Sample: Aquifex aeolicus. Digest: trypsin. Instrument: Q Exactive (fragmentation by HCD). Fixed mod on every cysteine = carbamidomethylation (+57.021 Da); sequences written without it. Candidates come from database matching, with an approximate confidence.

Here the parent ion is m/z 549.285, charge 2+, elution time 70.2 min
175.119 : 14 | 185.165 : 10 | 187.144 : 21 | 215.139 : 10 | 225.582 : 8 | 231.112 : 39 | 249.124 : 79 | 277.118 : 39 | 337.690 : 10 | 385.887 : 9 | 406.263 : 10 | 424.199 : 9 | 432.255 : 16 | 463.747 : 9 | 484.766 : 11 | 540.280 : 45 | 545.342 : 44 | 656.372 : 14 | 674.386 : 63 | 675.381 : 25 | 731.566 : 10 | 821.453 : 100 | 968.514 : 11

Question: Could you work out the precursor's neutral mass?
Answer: 1096.555 Da; that is (m/z − 1.00728) times 2.

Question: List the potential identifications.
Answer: EFFELREK [99%]

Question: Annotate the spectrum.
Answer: 432.255 y3, 545.342 y4, 674.386 y5, 337.690 y5^2, 821.453 y6, 968.514 y7, 484.766 y7^2, 277.118 b2, 656.372 y5-H2O, 249.124 a2, 540.280 precursor-H2O^2

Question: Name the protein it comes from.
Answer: Pyruvate carboxylase c-terminal domain (pycA, O67484), residues 467 to 474.

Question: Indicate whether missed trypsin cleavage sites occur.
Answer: After R6; 1 in total.

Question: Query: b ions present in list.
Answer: b2.